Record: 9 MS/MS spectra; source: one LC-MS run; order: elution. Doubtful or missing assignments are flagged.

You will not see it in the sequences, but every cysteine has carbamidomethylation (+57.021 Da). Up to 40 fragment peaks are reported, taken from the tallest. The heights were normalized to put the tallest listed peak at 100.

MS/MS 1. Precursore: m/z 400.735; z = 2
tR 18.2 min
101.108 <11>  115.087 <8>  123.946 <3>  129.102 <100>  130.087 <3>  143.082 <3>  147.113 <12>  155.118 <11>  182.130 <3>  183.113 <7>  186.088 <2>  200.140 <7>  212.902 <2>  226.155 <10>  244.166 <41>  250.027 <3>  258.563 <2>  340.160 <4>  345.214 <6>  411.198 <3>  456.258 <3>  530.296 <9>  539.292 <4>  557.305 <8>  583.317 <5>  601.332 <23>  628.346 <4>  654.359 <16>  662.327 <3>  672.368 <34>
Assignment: KAAGGATPK - confident
Bonds covered: 6 of 8
Assignments:
- a1+, 101.108
- int. AA-CO, 115.087
- y1-H2O+, 129.102
- y1-NH3+, 130.087
- int. AA, 143.082
- y1+, 147.113
- b2-H2O+, 182.130
- b2-NH3+, 183.113
- int. AGG, 186.088
- b2+, 200.140
- y2-H2O+, 226.155
- y2+, 244.166
- y3+, 345.214
- b6+, 456.258
- y6+, 530.296
- b7-H2O+, 539.292
- b7+, 557.305
- y7-H2O+, 583.317
- y7+, 601.332
- b8+, 654.359
- y8+, 672.368

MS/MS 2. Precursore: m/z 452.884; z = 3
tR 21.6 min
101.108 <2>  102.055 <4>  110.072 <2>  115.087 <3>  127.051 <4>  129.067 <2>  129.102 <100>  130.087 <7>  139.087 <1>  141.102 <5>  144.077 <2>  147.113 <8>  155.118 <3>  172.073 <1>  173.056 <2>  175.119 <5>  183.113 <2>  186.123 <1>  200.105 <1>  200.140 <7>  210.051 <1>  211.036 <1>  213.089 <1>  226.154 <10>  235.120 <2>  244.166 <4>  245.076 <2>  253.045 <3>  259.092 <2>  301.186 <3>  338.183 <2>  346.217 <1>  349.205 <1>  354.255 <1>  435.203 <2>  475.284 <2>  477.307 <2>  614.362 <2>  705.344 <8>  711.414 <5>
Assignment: NGDEETPHKTTK - probable
Bonds covered: 6 of 11
Assignments:
- immonium K, 101.108
- immonium E, 102.055
- immonium H, 110.072
- y1-H2O+, 129.102
- y1-NH3+, 130.087
- a2+, 144.077
- y1+, 147.113
- b2+, 172.073
- y3+, 349.205
- y4+, 477.307
- y5+, 614.362
- y6+, 711.414

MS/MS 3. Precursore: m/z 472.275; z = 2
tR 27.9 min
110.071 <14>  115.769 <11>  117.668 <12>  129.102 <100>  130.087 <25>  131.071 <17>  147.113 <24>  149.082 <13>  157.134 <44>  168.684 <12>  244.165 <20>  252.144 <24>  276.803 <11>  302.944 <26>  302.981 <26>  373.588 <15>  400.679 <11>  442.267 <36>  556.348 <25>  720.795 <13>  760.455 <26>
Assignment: not identified

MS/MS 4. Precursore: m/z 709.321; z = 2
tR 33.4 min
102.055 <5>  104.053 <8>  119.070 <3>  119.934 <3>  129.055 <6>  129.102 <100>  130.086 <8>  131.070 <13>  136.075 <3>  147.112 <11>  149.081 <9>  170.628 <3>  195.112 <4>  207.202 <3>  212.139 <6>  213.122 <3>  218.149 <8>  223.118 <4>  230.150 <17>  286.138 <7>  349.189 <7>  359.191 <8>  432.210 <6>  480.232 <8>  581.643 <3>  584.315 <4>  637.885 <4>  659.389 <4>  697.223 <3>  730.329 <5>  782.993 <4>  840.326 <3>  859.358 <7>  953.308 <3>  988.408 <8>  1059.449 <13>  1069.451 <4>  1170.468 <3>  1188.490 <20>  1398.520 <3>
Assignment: TKEAEESYMMAK - confident
Bonds covered: 9 of 11
Assignments:
- immonium E, 102.055
- immonium M, 104.053
- y1-H2O+, 129.102
- y1-NH3+, 130.086
- immonium Y, 136.075
- y1+, 147.112
- b2-H2O+, 212.139
- b2-NH3+, 213.122
- y2+, 218.149
- b2+, 230.150
- y3+, 349.189
- b3+, 359.191
- y4+, 480.232
- y6+, 730.329
- y7+, 859.358
- y8+, 988.408
- y9+, 1059.449
- b9+, 1069.451
- y10-H2O+, 1170.468
- y10+, 1188.490

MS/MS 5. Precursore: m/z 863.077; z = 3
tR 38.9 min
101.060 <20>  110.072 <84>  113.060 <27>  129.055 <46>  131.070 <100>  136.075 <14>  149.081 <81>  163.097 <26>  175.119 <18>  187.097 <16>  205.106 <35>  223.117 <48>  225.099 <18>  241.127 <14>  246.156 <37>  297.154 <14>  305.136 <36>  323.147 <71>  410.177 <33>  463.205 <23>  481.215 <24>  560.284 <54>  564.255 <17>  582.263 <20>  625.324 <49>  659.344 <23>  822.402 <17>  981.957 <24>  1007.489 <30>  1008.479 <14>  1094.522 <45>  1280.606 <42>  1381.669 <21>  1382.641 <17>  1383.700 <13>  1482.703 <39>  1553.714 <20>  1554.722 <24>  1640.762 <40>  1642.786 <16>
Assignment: unassigned

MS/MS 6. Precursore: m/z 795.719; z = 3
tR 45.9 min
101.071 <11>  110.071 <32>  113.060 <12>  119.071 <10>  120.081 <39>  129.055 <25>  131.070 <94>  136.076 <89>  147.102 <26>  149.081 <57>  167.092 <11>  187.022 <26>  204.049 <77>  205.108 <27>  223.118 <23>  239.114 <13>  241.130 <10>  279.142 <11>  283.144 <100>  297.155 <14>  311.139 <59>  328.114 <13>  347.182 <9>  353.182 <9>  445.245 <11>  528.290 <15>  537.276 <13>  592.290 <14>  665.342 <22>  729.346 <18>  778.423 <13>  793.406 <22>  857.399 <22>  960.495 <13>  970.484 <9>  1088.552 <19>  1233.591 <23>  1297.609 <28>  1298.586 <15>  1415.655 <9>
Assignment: YFLQATHVQPDDIGAHM(+15.99)NVGR - probable
Bonds covered: 8 of 20
Assignments:
- immonium Q, 101.071
- immonium H, 110.071
- immonium F, 120.081
- immonium Y, 136.076
- int. TH, 239.114
- a2+, 283.144
- b2+, 311.139
- int. PDD, 328.114
- y4+, 445.245
- y5-CH4SO+, 528.290
- y5+, 592.290
- y6-CH4SO+, 665.342
- y6+, 729.346
- y8-CH4SO+, 793.406
- y8+, 857.399
- b8+, 960.495
- y9+, 970.484
- b9+, 1088.552
- y12-CH4SO+, 1233.591
- y12+, 1297.609
- b12+, 1415.655

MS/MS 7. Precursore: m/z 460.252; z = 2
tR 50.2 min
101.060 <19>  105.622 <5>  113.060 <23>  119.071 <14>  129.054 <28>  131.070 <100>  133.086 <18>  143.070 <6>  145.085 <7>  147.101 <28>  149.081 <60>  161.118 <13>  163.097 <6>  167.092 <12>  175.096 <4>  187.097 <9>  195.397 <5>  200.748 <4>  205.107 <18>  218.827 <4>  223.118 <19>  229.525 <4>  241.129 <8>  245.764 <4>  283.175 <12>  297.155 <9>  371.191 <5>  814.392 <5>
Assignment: unassigned

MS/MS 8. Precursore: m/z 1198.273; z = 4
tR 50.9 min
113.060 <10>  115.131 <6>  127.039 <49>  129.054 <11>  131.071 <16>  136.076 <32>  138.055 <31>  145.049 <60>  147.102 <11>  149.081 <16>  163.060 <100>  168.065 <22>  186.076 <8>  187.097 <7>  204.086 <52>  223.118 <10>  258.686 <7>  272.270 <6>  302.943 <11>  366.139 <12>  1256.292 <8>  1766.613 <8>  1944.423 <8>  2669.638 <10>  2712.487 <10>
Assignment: unassigned

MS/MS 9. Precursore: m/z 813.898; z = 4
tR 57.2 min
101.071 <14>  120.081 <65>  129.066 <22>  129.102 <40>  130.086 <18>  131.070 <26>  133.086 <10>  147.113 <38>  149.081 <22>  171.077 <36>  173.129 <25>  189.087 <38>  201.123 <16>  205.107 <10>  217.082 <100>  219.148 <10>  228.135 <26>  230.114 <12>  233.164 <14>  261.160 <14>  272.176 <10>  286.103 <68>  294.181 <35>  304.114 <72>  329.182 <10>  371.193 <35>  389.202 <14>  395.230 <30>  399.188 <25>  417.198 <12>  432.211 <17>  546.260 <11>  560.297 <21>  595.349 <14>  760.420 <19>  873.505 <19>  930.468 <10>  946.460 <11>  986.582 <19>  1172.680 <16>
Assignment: TDSLFVLPSRDDATPVRDEPMDAESITFK - probable
Bonds covered: 7 of 28
Assignments:
- immonium F, 120.081
- y1-H2O+, 129.102
- y1-NH3+, 130.086
- y1+, 147.113
- int. SL-CO, 173.129
- a2+, 189.087
- int. SL, 201.123
- b2+, 217.082
- int. LF-CO, 233.164
- int. LF, 261.160
- b3-H2O+, 286.103
- y2+, 294.181
- b3+, 304.114
- a4+, 389.202
- y3+, 395.230
- b4-H2O+, 399.188
- b4+, 417.198
- b5-H2O+, 546.260
- y5+, 595.349

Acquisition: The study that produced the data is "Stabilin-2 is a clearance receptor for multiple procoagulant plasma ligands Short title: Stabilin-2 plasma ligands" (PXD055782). Material from Homo sapiens was analysed. Recorded for this sample: material: cultured cells incubated with human plasma; treatment: human plasma and biotin (TurboID proximity labeling); extract: streptavidin pull-down of biotinylated proteins. enzyme=trypsin. Spectra were recorded on Q Exactive using HCD fragmentation.